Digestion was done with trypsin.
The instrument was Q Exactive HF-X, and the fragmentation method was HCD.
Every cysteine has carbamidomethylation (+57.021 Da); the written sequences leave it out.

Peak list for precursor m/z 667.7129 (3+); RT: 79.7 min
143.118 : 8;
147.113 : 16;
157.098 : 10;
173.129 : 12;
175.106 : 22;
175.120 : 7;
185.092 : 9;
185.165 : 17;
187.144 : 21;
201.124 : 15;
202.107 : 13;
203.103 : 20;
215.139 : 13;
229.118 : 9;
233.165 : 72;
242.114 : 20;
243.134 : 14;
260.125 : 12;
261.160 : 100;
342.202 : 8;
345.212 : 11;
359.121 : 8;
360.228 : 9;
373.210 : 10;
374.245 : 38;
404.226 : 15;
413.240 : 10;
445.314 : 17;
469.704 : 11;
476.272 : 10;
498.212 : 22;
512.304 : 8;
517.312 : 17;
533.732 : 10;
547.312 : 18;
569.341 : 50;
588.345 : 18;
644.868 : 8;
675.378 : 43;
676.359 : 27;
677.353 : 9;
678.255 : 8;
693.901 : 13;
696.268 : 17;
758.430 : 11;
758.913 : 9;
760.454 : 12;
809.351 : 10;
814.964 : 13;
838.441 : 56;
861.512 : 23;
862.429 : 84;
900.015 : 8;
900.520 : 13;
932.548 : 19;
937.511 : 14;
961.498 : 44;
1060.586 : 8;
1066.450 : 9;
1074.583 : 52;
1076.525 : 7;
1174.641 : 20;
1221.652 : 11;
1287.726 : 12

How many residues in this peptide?
19 residues long.

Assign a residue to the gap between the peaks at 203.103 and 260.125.
The peaks are 57.022 apart, matching glycine (G) with residue mass 57.021.

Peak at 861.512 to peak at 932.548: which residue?
Taking the difference yields 71.036, in agreement with alanine (A), residue mass 71.037.

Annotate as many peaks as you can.
147.11 y1 | 445.31 y4 | 760.45 y7 | 861.51 y8 | 932.55 y9 | 1174.64 y11 | 1287.73 y12 | 693.90 y13^2 | 758.43 y14^2 | 814.96 y15^2 | 900.02 y17^2 | 203.10 b2 | 260.13 b3 | 373.21 b4 | 185.09 b2-18 | 242.11 b3-18 | 175.11 a2 | 345.21 a4 | 342.20 int(IEV) | 413.24 int(GLIE) | 900.52 y17^2 M+1

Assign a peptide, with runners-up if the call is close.
TTGLIEVLNQATSLDGLKK
Confidence in the match: 99%
Probable co-eluting peptide: M(ox)TM(ox)QTALEGAVYSALSAAR, 3+, precursor 668.32. Ions: 175.12 y1 | 404.23 y4 | 517.31 y5 | 588.35 y6 | 675.38 y7 | 696.27 b6 | 809.35 b7 | 838.44 y8 | 937.51 y9 | 1066.45 b10